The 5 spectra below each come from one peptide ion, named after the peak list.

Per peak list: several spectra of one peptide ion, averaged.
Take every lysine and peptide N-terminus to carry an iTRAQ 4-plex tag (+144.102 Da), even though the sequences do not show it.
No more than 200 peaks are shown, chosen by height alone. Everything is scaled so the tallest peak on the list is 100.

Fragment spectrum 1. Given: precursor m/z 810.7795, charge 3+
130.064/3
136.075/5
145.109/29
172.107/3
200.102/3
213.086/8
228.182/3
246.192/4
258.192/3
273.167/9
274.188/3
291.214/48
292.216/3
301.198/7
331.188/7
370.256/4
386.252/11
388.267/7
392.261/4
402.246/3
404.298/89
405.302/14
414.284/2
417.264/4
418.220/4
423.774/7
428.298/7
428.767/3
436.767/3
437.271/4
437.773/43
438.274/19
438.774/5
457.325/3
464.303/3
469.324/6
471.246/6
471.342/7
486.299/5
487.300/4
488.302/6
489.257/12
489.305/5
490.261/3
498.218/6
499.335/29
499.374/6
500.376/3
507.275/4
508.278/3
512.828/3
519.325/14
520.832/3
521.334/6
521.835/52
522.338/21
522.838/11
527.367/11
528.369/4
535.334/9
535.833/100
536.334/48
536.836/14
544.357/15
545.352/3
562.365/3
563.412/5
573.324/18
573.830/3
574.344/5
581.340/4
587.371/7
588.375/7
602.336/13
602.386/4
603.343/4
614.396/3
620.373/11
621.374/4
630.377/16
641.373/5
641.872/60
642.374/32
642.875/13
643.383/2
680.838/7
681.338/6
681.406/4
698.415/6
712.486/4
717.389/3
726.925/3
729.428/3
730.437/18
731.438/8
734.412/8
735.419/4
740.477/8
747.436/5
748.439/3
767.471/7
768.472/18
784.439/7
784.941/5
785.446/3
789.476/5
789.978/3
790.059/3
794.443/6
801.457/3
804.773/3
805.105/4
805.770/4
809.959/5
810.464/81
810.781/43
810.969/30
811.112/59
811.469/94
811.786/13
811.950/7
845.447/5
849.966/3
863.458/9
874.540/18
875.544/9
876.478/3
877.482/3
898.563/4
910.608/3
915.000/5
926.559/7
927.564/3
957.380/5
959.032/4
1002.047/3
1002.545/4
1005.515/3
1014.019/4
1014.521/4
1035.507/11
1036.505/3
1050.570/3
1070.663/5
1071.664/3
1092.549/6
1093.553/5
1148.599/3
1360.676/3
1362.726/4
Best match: WSAIKPVPDIGDENTDIK
Estimated probability: 0.99
Next best: none in contention
Peaks accounted for: 291.214 -> y1 | 404.298 -> y2 | 519.325 -> y3 | 620.373 -> y4 | 734.412 -> y5 | 863.458 -> y6 | 1035.507 -> y8 | 1148.599 -> y9 | 1360.676 -> y11 | 680.838 -> y11++ | 915.000 -> y14++ | 1050.570 -> y17++ | 331.188 -> b1 | 418.220 -> b2 | 489.257 -> b3 | 602.336 -> b4 | 874.540 -> b5 | 437.773 -> b5++ | 486.299 -> b6++ | 1070.663 -> b7 | 535.833 -> b7++ | 641.872 -> b9++ | 698.415 -> b10++ | 726.925 -> b11++ | 784.439 -> b12++ | 1014.019 -> b16++ | 274.188 -> y1-NH3 | 717.389 -> y5-NH3 | 845.447 -> y6-H2O | 471.246 -> b3-H2O | 428.767 -> b5-H2O++ | 574.344 -> a4 | 804.773 -> p-H2O+++ | 810.781 -> p+++ | 213.086 -> internal-PD | 370.256 -> internal-KP | 457.325 -> internal-AIK | 469.324 -> internal-KPV | 498.218 -> internal-PDIGD | 544.357 -> internal-SAIK | 145.109 -> tag ion | 292.216 -> y1 13C | 405.302 -> y2 13C | 438.274 -> b5++ 13C | 438.774 -> b5++ 13C2 | 490.261 -> b3 13C | 536.334 -> b7++ 13C | 536.836 -> b7++ 13C2 | 545.352 -> internal-SAIK 13C | 603.343 -> b4 13C | 621.374 -> y4 13C | 642.374 -> b9++ 13C | 642.875 -> b9++ 13C2 | 643.383 -> b9++ 13C3 | 681.338 -> y11++ 13C | 735.419 -> y5 13C | 784.941 -> b12++ 13C | 785.446 -> b12++ 13C2 | 805.105 -> p-H2O+++ 13C | 811.112 -> p+++ 13C | 875.544 -> b5 13C | 1014.521 -> b16++ 13C | 1036.505 -> y8 13C | 1071.664 -> b7 13C

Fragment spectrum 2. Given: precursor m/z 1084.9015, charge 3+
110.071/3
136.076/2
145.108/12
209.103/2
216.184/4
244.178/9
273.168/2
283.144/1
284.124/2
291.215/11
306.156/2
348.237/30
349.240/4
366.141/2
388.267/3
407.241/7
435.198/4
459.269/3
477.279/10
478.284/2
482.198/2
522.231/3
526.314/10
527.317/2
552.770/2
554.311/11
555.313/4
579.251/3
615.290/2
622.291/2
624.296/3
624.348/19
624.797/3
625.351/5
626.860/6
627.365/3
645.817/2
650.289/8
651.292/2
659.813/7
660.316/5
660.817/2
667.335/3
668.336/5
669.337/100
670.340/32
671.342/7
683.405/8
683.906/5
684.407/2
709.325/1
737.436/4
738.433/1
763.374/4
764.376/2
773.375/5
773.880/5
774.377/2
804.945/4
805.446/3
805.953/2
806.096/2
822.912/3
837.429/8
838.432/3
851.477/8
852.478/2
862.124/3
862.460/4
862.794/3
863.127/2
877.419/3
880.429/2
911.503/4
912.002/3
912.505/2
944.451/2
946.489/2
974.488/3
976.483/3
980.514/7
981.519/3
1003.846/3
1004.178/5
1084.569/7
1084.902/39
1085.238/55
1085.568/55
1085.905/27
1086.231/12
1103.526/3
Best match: VYFDPAHESGAINVNEIKENIFEGK
Estimated probability: 0.99
Next best: none in contention
Peaks accounted for: 291.215 -> y1 | 348.237 -> y2 | 477.279 -> y3 | 624.348 -> y4 | 737.436 -> y5 | 851.477 -> y6 | 980.514 -> y7 | 626.860 -> y8++ | 683.405 -> y9++ | 804.945 -> y11++ | 911.503 -> y13++ | 1003.846 -> y24+++ | 244.178 -> b1 | 407.241 -> b2 | 554.311 -> b3 | 669.337 -> b4 | 837.429 -> b6 | 974.488 -> b7 | 1103.526 -> b8 | 624.296 -> b10++ | 659.813 -> b11++ | 773.375 -> b13++ | 822.912 -> b14++ | 944.451 -> b16++ | 459.269 -> y3-H2O | 615.290 -> b10-H2O++ | 216.184 -> a1 | 526.314 -> a3 | 946.489 -> a7 | 1084.902 -> p+++ | 209.103 -> internal-AH | 284.124 -> internal-DPA | 306.156 -> internal-PAH | 435.198 -> internal-PAHE | 522.231 -> internal-PAHES | 579.251 -> internal-PAHESG | 110.071 -> imm(H) | 136.076 -> imm(Y) | 145.108 -> tag ion | 349.240 -> y2 13C | 478.284 -> y3 13C | 527.317 -> a3 13C | 555.313 -> b3 13C | 624.797 -> b10++ 13C | 625.351 -> y4 13C | 627.365 -> y8++ 13C | 660.316 -> b11++ 13C | 660.817 -> b11++ 13C2 | 670.340 -> b4 13C | 671.342 -> b4 13C2 | 683.906 -> y9++ 13C | 684.407 -> y9++ 13C2 | 738.433 -> y5 13C | 773.880 -> b13++ 13C | 774.377 -> b13++ 13C2 | 805.446 -> y11++ 13C | 805.953 -> y11++ 13C2 | 838.432 -> b6 13C | 852.478 -> y6 13C | 912.002 -> y13++ 13C | 912.505 -> y13++ 13C2 | 981.519 -> y7 13C | 1004.178 -> y24+++ 13C | 1085.238 -> p+++ 13C | 1085.568 -> p+++ 13C2 | 1085.905 -> p+++ 13C3

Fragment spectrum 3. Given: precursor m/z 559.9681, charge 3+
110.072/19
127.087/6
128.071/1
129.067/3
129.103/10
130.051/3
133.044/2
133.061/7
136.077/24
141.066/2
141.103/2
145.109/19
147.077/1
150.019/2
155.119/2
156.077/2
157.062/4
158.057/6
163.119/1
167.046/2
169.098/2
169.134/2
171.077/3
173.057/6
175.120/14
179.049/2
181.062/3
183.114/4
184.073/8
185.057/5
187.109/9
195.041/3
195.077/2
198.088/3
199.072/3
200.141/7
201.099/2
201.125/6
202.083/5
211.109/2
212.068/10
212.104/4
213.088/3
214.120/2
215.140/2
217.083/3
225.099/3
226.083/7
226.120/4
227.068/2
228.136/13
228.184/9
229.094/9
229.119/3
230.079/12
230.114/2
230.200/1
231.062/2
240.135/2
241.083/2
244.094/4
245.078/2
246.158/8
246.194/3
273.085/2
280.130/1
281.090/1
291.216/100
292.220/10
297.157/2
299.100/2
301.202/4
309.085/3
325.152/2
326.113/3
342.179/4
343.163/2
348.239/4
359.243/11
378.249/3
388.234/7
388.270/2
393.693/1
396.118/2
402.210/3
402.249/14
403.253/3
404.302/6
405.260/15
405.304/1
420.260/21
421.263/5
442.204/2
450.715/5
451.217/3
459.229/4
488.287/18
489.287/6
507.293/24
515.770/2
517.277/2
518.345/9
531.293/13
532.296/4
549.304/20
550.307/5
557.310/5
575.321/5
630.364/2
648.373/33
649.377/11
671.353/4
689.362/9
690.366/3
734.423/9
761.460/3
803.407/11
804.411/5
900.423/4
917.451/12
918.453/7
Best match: TIESNNNIVEEK
Estimated probability: 0.99
Next best: none in contention
Peaks accounted for: 291.216 -> y1 | 420.260 -> y2 | 549.304 -> y3 | 648.373 -> y4 | 761.460 -> y5 | 246.158 -> b1 | 359.243 -> b2 | 488.287 -> b3 | 575.321 -> b4 | 689.362 -> b5 | 803.407 -> b6 | 917.451 -> b7 | 402.249 -> y2-H2O | 531.293 -> y3-H2O | 630.364 -> y4-H2O | 557.310 -> b4-H2O | 671.353 -> b5-H2O | 900.423 -> b7-NH3 | 184.073 -> internal-SN-H2O | 199.072 -> internal-ES-H2O | 200.141 -> internal-NI-CO | 201.099 -> internal-NN-CO | 201.125 -> internal-VE-CO | 202.083 -> internal-SN | 211.109 -> internal-VE-H2O | 217.083 -> internal-ES | 228.136 -> internal-NI | 229.094 -> internal-NN | 229.119 -> internal-VE | 342.179 -> internal-NNI | 145.109 -> tag ion | 292.220 -> y1 13C | 403.253 -> y2-H2O 13C | 421.263 -> y2 13C | 489.287 -> b3 13C | 532.296 -> y3-H2O 13C | 550.307 -> y3 13C | 649.377 -> y4 13C | 690.366 -> b5 13C | 804.411 -> b6 13C | 918.453 -> b7 13C

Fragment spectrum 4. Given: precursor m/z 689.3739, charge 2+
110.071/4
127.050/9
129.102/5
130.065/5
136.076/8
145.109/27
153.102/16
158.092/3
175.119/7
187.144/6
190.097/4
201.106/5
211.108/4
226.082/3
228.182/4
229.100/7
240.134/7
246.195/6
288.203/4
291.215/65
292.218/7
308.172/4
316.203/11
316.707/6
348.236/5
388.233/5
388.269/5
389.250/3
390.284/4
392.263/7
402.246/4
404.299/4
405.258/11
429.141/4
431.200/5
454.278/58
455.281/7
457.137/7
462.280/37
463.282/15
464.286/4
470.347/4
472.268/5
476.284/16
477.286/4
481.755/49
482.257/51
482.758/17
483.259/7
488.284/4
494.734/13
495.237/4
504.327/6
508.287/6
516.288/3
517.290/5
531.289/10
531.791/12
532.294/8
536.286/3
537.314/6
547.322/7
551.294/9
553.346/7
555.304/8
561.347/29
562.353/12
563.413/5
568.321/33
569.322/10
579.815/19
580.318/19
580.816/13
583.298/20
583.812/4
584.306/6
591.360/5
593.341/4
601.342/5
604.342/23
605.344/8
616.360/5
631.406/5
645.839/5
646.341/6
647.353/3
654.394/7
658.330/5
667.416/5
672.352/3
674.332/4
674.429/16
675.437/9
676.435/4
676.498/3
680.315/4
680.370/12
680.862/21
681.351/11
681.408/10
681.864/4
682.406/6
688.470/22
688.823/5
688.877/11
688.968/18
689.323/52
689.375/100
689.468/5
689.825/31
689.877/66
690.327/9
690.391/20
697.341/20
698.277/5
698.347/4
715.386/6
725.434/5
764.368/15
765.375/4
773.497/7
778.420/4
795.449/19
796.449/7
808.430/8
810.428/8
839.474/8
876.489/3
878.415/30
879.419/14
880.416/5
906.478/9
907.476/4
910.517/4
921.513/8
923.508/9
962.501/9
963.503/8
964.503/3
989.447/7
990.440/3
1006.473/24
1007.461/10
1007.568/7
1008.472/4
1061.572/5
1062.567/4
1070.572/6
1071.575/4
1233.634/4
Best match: YFQNLNYK
Estimated probability: 0.99
Next best: none in contention
Peaks accounted for: 291.215 -> y1 | 454.278 -> y2 | 568.321 -> y3 | 681.408 -> y4 | 795.449 -> y5 | 923.508 -> y6 | 1070.572 -> y7 | 308.172 -> b1 | 583.298 -> b3 | 697.341 -> b4 | 810.428 -> b5 | 551.294 -> y3-NH3 | 778.420 -> y5-NH3 | 680.315 -> b4-NH3 | 555.304 -> a3 | 680.370 -> p-H2O++ | 680.862 -> p-NH3++ | 689.375 -> p++ | 136.076 -> imm(Y) | 145.109 -> tag ion | 292.218 -> y1 13C | 455.281 -> y2 13C | 569.322 -> y3 13C | 584.306 -> b3 13C | 682.406 -> y4 13C | 689.877 -> p++ 13C | 698.347 -> b4 13C | 796.449 -> y5 13C | 1071.575 -> y7 13C

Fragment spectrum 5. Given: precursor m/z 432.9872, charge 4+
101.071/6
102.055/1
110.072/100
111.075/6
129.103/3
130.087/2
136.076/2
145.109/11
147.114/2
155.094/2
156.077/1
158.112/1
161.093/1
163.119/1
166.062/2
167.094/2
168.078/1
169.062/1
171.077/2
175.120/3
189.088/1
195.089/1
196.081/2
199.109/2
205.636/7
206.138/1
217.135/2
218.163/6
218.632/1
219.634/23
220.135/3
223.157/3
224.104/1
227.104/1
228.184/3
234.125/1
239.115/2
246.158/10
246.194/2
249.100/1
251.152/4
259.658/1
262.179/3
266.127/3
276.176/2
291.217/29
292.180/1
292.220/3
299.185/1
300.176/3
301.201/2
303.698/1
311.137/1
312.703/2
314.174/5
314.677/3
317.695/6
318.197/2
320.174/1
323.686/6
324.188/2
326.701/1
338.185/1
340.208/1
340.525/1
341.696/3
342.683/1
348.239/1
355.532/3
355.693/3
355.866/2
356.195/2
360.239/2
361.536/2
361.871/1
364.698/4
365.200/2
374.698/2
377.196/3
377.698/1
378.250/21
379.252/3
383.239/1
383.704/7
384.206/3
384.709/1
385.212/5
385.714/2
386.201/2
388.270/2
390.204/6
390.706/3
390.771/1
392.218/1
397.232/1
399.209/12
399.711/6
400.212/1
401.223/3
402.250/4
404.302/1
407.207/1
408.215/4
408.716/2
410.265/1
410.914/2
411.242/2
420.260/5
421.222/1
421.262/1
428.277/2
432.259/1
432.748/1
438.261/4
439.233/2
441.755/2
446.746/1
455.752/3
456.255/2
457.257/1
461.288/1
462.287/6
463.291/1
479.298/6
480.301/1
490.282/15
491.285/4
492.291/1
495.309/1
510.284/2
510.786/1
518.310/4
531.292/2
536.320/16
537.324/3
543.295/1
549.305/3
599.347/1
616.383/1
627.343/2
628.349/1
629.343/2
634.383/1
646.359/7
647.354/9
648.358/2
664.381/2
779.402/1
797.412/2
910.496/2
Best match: TPFHTSLHQGTSK
Estimated probability: 0.99
Next best: none in contention
Peaks accounted for: 291.217 -> y1 | 378.250 -> y2 | 479.298 -> y3 | 536.320 -> y4 | 664.381 -> y5 | 401.223 -> y6++ | 246.158 -> b1 | 490.282 -> b3 | 627.343 -> b4 | 314.174 -> b4++ | 364.698 -> b5++ | 408.215 -> b6++ | 360.239 -> y2-H2O | 461.288 -> y3-H2O | 518.310 -> y4-H2O | 259.658 -> y4-H2O++ | 647.354 -> y5-NH3 | 323.686 -> y5-H2O++ | 392.218 -> y6-H2O++ | 543.295 -> y9-NH3++ | 355.693 -> b5-H2O++ | 797.412 -> b6-H2O | 399.209 -> b6-H2O++ | 910.496 -> b7-H2O | 455.752 -> b7-H2O++ | 218.163 -> a1 | 462.287 -> a3 | 599.347 -> a4 | 161.093 -> internal-TS-CO | 171.077 -> internal-TS-H2O | 189.088 -> internal-TS | 223.157 -> internal-LH-CO | 239.115 -> internal-HT | 251.152 -> internal-LH | 266.127 -> internal-HQ | 320.174 -> internal-SLH-H2O | 338.185 -> internal-SLH | 439.233 -> internal-HTSL | 101.071 -> imm(Q) | 110.072 -> imm(H) | 145.109 -> tag ion | 111.075 -> imm(H) 13C | 292.220 -> y1 13C | 314.677 -> b4++ 13C | 324.188 -> y5-H2O++ 13C | 356.195 -> b5-H2O++ 13C | 365.200 -> b5++ 13C | 379.252 -> y2 13C | 399.711 -> b6-H2O++ 13C | 400.212 -> b6-H2O++ 13C2 | 408.716 -> b6++ 13C | 456.255 -> b7-H2O++ 13C | 463.291 -> a3 13C | 480.301 -> y3 13C | 491.285 -> b3 13C | 492.291 -> b3 13C2 | 537.324 -> y4 13C | 628.349 -> b4 13C | 648.358 -> y5-NH3 13C

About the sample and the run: Species of origin: Plasmodium falciparum. Acquired with HCD fragmentation.